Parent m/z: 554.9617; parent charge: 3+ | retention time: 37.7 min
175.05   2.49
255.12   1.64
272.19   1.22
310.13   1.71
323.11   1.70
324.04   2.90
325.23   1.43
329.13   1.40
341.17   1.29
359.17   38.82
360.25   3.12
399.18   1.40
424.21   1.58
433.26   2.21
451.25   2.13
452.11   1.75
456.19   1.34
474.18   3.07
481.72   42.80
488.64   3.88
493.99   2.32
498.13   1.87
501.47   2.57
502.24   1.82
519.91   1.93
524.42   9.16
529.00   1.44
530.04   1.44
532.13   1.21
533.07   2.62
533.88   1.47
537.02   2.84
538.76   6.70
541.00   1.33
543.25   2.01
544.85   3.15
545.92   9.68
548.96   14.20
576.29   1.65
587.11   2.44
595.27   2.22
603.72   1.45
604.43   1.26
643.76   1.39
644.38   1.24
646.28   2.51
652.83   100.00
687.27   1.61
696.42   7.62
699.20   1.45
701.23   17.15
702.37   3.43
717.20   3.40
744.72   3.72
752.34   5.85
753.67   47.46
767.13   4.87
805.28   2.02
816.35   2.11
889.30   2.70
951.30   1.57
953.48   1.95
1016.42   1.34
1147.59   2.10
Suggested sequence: (tmtpro)-RGESLDNLDSPR - very high
PTMs: a TMTpro tag on the N-terminus; Elemental formula: C62[13C]7H116N20[15N]2O25; Monoisotopic mass: 1661.8658 Da; Bonds covered: 7 of 11; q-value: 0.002; Protein's organism: Homo sapiens; Observed mass: 1661.863 Da
Fragment annotation: {"y1": 175.05, "y3": 359.17, "y4": 474.18, "y6": 701.23, "y7": 816.35, "b6 2+": 481.72, "b7 2+": 538.76, "b8 2+": 595.27, "b9 2+": 652.83, "b10 2+": 696.42, "b11 2+": 744.72, "a1": 433.26, "precursor-H2O 3+": 548.96, "y3 M+1": 360.25, "y6 M+1": 702.37}

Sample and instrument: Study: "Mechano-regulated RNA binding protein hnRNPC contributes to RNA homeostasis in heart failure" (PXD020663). Source species: Homo sapiens. Protease used: trypsin. The instrument was Orbitrap Fusion Lumos, and the fragmentation method was CID. Fragment tolerance: 0.5 m/z.